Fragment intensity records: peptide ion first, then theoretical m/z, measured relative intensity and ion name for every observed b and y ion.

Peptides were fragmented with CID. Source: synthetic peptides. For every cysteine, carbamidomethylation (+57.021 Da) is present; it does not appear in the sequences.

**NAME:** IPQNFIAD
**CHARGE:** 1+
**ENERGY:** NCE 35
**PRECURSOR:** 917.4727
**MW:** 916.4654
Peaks
* 339.203 -> 4 "b3"
* 453.246 -> 10 "b4"
* 579.277 -> 2 "y5"
* 600.314 -> 81 "b5"
* 707.336 -> 7 "y6"
* 713.398 -> 100 "b6"
* 784.435 -> 59 "b7"
* 804.389 -> 41 "y7"

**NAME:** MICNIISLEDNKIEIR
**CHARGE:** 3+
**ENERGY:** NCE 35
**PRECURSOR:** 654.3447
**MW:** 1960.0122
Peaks
* 245.132 -> 3 "b2"
* 288.203 -> 2 "y2"
* 405.162 -> 2 "b3"
* 530.330 -> 1 "y4"
* 565.314 -> 2 "y9^2+"
* 608.830 -> 7 "y10^2+"
* 632.289 -> 6 "b5"
* 665.372 -> 13 "y11^2+"
* 721.914 -> 4 "y12^2+"
* 745.374 -> 1 "b6"
* 778.936 -> 15 "y13^2+"
* 858.951 -> 100 "y14^2+"
* 915.493 -> 13 "y15^2+"

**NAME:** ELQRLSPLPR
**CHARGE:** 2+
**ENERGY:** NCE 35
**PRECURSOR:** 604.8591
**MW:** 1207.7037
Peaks
* 175.119 -> 4 "y1"
* 243.134 -> 1 "b2"
* 272.172 -> 11 "y2"
* 364.208 -> 1 "b6^2+"
* 385.256 -> 3 "y3"
* 412.735 -> 3 "b7^2+"
* 419.767 -> 4 "y7^2+"
* 482.309 -> 31 "y4"
* 483.796 -> 10 "y8^2+"
* 517.803 -> 3 "b9^2+"
* 527.294 -> 11 "b4"
* 540.338 -> 100 "y9^2+"
* 569.341 -> 38 "y5"
* 640.378 -> 4 "b5"
* 682.425 -> 37 "y6"
* 727.410 -> 11 "b6"
* 824.462 -> 1 "b7"
* 937.547 -> 54 "b8"
* 966.584 -> 1 "y8"
* 1034.599 -> 13 "b9"
* 1079.668 -> 1 "y9"

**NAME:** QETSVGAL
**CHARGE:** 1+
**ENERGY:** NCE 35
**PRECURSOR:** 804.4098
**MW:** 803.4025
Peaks
* 258.108 -> 4 "b2"
* 260.160 -> 4 "y3"
* 359.156 -> 12 "b3"
* 446.188 -> 17 "b4"
* 545.257 -> 71 "b5"
* 547.309 -> 30 "y6"
* 602.278 -> 20 "b6"
* 673.315 -> 100 "b7"
* 676.351 -> 2 "y7"

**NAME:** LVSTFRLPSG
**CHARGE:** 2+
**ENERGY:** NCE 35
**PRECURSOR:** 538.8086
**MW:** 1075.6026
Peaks
* 213.160 -> 23 "b2"
* 260.124 -> 11 "y3"
* 300.192 -> 5 "b3"
* 373.208 -> 6 "y4"
* 389.216 -> 2 "y7^2+"
* 401.239 -> 3 "b4"
* 409.250 -> 3 "b7^2+"
* 432.732 -> 16 "y8^2+"
* 457.777 -> 5 "b8^2+"
* 482.267 -> 9 "y9^2+"
* 501.293 -> 21 "b9^2+"
* 529.309 -> 32 "y5"
* 548.308 -> 2 "b5"
* 676.378 -> 21 "y6"
* 704.409 -> 7 "b6"
* 777.425 -> 11 "y7"
* 817.493 -> 22 "b7"
* 864.457 -> 100 "y8"
* 963.526 -> 1 "y9"

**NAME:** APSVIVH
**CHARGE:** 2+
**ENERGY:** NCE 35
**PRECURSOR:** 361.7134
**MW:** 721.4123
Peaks
* 156.077 -> 20 "y1"
* 169.097 -> 26 "b2"
* 255.145 -> 3 "y2"
* 256.129 -> 4 "b3"
* 277.668 -> 7 "y5^2+"
* 326.195 -> 100 "y6^2+"
* 355.198 -> 21 "b4"
* 368.229 -> 12 "y3"
* 467.298 -> 7 "y4"
* 468.282 -> 3 "b5"
* 554.330 -> 47 "y5"
* 567.350 -> 6 "b6"
* 651.382 -> 3 "y6"

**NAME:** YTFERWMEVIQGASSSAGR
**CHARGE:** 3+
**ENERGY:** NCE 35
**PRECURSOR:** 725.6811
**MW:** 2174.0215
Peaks
* 232.140 -> 4 "y2"
* 303.178 -> 9 "y3"
* 346.670 -> 1 "y8^2+"
* 390.210 -> 25 "y4"
* 410.699 -> 12 "y9^2+"
* 412.187 -> 1 "b3"
* 442.208 -> 5 "b6^2+"
* 467.241 -> 12 "y10^2+"
* 477.242 -> 37 "y5"
* 507.729 -> 4 "b7^2+"
* 516.775 -> 5 "y11^2+"
* 541.229 -> 4 "b4"
* 564.274 -> 46 "y6"
* 572.250 -> 13 "b8^2+"
* 581.297 -> 6 "y12^2+"
* 621.784 -> 40 "b9^2+"
* 635.311 -> 32 "y7"
* 646.817 -> 6 "y13^2+"
* 678.326 -> 54 "b10^2+"
* 692.332 -> 100 "y8"
* 697.330 -> 42 "b5"
* 742.356 -> 49 "b11^2+"
* 770.866 -> 45 "b12^2+"
* 806.385 -> 57 "b13^2+"
* 817.907 -> 4 "y15^2+"
* 820.391 -> 56 "y9"
* 849.901 -> 52 "b14^2+"
* 882.428 -> 6 "y16^2+"
* 883.410 -> 4 "b6"
* 893.417 -> 20 "b15^2+"
* 933.475 -> 14 "y10"
* 936.933 -> 12 "b16^2+"
* 955.963 -> 6 "y17^2+"
* 972.451 -> 20 "b17^2+"
* 1000.962 -> 11 "b18^2+"
* 1006.486 -> 6 "y18^2+"
* 1014.450 -> 23 "b7"
* 1032.543 -> 2 "y11"
* 1143.493 -> 8 "b8"
* 1161.586 -> 2 "y12"
* 1242.561 -> 26 "b9"
* 1355.645 -> 8 "b10"
* 1483.704 -> 1 "b11"

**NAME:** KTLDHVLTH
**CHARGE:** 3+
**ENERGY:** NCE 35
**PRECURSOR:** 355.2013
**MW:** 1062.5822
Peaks
* 156.077 -> 15 "y1"
* 185.608 -> 1 "y3^2+"
* 235.142 -> 5 "y4^2+"
* 257.124 -> 4 "y2"
* 298.164 -> 11 "b5^2+"
* 303.672 -> 11 "y5^2+"
* 343.234 -> 100 "b3"
* 347.698 -> 4 "b6^2+"
* 361.185 -> 3 "y6^2+"
* 370.208 -> 22 "y3"
* 417.727 -> 10 "y7^2+"
* 454.764 -> 3 "b8^2+"
* 458.261 -> 3 "b4"
* 468.251 -> 95 "y8^2+"
* 595.320 -> 5 "b5"
* 721.363 -> 2 "y6"

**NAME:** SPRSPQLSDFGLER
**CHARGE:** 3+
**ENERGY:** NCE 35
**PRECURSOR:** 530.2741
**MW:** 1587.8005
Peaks
* 175.119 -> 5 "y1"
* 185.092 -> 3 "b2"
* 263.143 -> 4 "b5^2+"
* 304.162 -> 12 "y2"
* 311.171 -> 10 "y5^2+"
* 327.172 -> 34 "b6^2+"
* 341.193 -> 3 "b3"
* 368.685 -> 3 "y6^2+"
* 383.714 -> 63 "b7^2+"
* 412.201 -> 19 "y7^2+"
* 417.246 -> 16 "y3"
* 427.230 -> 38 "b8^2+"
* 428.225 -> 18 "b4"
* 468.743 -> 27 "y8^2+"
* 474.267 -> 100 "y4"
* 484.743 -> 73 "b9^2+"
* 558.278 -> 41 "b10^2+"
* 581.299 -> 3 "y10^2+"
* 586.788 -> 18 "b11^2+"
* 621.336 -> 78 "y5"
* 643.330 -> 7 "b12^2+"
* 653.337 -> 45 "b6"
* 702.865 -> 7 "y12^2+"
* 707.852 -> 11 "b13^2+"
* 736.362 -> 68 "y6"
* 751.392 -> 1 "y13^2+"
* 766.421 -> 25 "b7"
* 823.394 -> 86 "y7"
* 853.453 -> 4 "b8"
* 936.479 -> 22 "y8"
* 968.480 -> 7 "b9"

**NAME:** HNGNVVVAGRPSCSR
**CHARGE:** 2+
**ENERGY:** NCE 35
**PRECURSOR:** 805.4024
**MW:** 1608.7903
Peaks
* 252.109 -> 12 "b2"
* 262.151 -> 2 "y2"
* 360.693 -> 5 "b7^2+"
* 422.182 -> 7 "y3"
* 423.173 -> 9 "b4"
* 424.722 -> 5 "b9^2+"
* 502.773 -> 3 "b10^2+"
* 509.214 -> 9 "y4"
* 522.242 -> 29 "b5"
* 544.785 -> 1 "y10^2+"
* 594.815 -> 13 "b12^2+"
* 606.266 -> 100 "y5"
* 621.310 -> 54 "b6"
* 651.341 -> 14 "y12^2+"
* 679.852 -> 47 "y13^2+"
* 718.347 -> 9 "b14^2+"
* 720.379 -> 34 "b7"
* 736.873 -> 41 "y14^2+"
* 762.368 -> 14 "y6"
* 791.416 -> 34 "b8"
* 819.389 -> 7 "y7"
* 890.426 -> 12 "y8"
* 989.495 -> 23 "y9"
* 1004.538 -> 63 "b10"
* 1088.563 -> 12 "y10"
* 1187.631 -> 8 "y11"
* 1188.623 -> 4 "b12"
* 1358.696 -> 11 "y13"
* 1435.686 -> 14 "b14"

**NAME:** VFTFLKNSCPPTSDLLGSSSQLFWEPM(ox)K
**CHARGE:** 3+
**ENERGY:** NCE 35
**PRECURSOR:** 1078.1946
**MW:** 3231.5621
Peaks
* 353.665 -> 1 "y5^2+"
* 391.201 -> 31 "y3"
* 483.741 -> 2 "y7^2+"
* 495.260 -> 1 "b4"
* 520.244 -> 25 "y4"
* 547.771 -> 2 "y8^2+"
* 591.287 -> 1 "y9^2+"
* 597.802 -> 1 "b10^2+"
* 608.344 -> 4 "b5"
* 634.803 -> 1 "y10^2+"
* 646.329 -> 3 "b11^2+"
* 696.853 -> 2 "b12^2+"
* 706.323 -> 21 "y5"
* 706.829 -> 15 "y12^2+"
* 736.439 -> 2 "b6"
* 740.369 -> 2 "b13^2+"
* 763.371 -> 3 "y13^2+"
* 797.882 -> 1 "b14^2+"
* 819.913 -> 4 "y14^2+"
* 850.482 -> 4 "b7"
* 853.391 -> 27 "y6"
* 854.424 -> 24 "b15^2+"
* 910.966 -> 5 "b16^2+"
* 920.943 -> 4 "y16^2+"
* 937.514 -> 7 "b8"
* 939.477 -> 3 "b17^2+"
* 966.475 -> 16 "y7"
* 971.467 -> 5 "y17^2+"
* 982.993 -> 3 "b18^2+"
* 1019.993 -> 5 "y18^2+"
* 1026.509 -> 10 "b19^2+"
* 1068.520 -> 41 "y19^2+"
* 1070.025 -> 19 "b20^2+"
* 1094.534 -> 6 "y8"
* 1097.545 -> 43 "b9"
* 1134.054 -> 15 "b21^2+"
* 1148.535 -> 5 "y20^2+"
* 1181.566 -> 21 "y9"
* 1190.596 -> 13 "b22^2+"
* 1192.051 -> 4 "y21^2+"
* 1194.598 -> 5 "b10"
* 1264.130 -> 27 "b23^2+"
* 1268.598 -> 9 "y10"
* 1291.650 -> 2 "b11"
* 1313.120 -> 5 "y23^2+"
* 1355.630 -> 10 "y11"
* 1357.170 -> 19 "b24^2+"
* 1369.662 -> 3 "y24^2+"
* 1392.698 -> 1 "b12"
* 1412.651 -> 44 "y12"
* 1421.691 -> 100 "b25^2+"
* 1443.196 -> 2 "y25^2+"
* 1470.218 -> 2 "b26^2+"
* 1479.730 -> 2 "b13"
* 1493.720 -> 2 "y26^2+"
* 1525.736 -> 5 "y13"
* 1543.736 -> 5 "b27^2+"
* 1594.757 -> 2 "b14"
* 1638.820 -> 2 "y14"
* 1707.841 -> 3 "b15"
* 1753.847 -> 2 "y15"
* 1820.925 -> 2 "b16"
* 1840.879 -> 1 "y16"

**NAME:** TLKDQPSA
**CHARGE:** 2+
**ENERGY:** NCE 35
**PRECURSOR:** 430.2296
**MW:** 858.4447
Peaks
* 177.087 -> 3 "y2"
* 215.139 -> 34 "b2"
* 274.140 -> 32 "y3"
* 342.190 -> 8 "b6^2+"
* 343.234 -> 3 "b3"
* 379.706 -> 3 "y7^2+"
* 385.706 -> 82 "b7^2+"
* 402.198 -> 5 "y4"
* 458.261 -> 5 "b4"
* 517.225 -> 3 "y5"
* 586.320 -> 32 "b5"
* 645.320 -> 100 "y6"
* 683.372 -> 2 "b6"

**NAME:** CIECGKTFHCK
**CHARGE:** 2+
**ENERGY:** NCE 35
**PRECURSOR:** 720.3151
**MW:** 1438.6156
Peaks
* 274.122 -> 27 "b2"
* 307.143 -> 65 "y2"
* 346.663 -> 7 "y5^2+"
* 403.165 -> 39 "b3"
* 439.221 -> 3 "y7^2+"
* 444.202 -> 33 "y3"
* 519.236 -> 15 "y8^2+"
* 563.195 -> 13 "b4"
* 567.247 -> 28 "b9^2+"
* 583.758 -> 37 "y9^2+"
* 591.271 -> 41 "y4"
* 620.217 -> 31 "b5"
* 640.300 -> 12 "y10^2+"
* 647.262 -> 59 "b10^2+"
* 692.318 -> 89 "y5"
* 748.312 -> 20 "b6"
* 820.413 -> 12 "y6"
* 849.359 -> 17 "b7"
* 877.435 -> 66 "y7"
* 996.428 -> 41 "b8"
* 1037.466 -> 86 "y8"
* 1133.487 -> 95 "b9"
* 1166.508 -> 100 "y9"
* 1293.517 -> 12 "b10"

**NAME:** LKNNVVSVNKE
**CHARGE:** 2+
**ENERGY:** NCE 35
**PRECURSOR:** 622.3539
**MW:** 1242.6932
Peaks
* 242.186 -> 17 "b2"
* 276.155 -> 8 "y2"
* 356.229 -> 8 "b3"
* 387.721 -> 3 "y7^2+"
* 390.198 -> 29 "y3"
* 444.743 -> 3 "y8^2+"
* 470.272 -> 2 "b4"
* 484.780 -> 3 "b9^2+"
* 489.267 -> 10 "y4"
* 548.827 -> 33 "b10^2+"
* 565.812 -> 29 "y10^2+"
* 569.341 -> 39 "b5"
* 576.299 -> 100 "y5"
* 668.409 -> 82 "b6"
* 675.367 -> 48 "y6"
* 755.441 -> 13 "b7"
* 774.436 -> 12 "y7"
* 854.509 -> 25 "b8"
* 888.479 -> 16 "y8"
* 968.552 -> 21 "b9"
* 1002.521 -> 70 "y9"
* 1096.647 -> 4 "b10"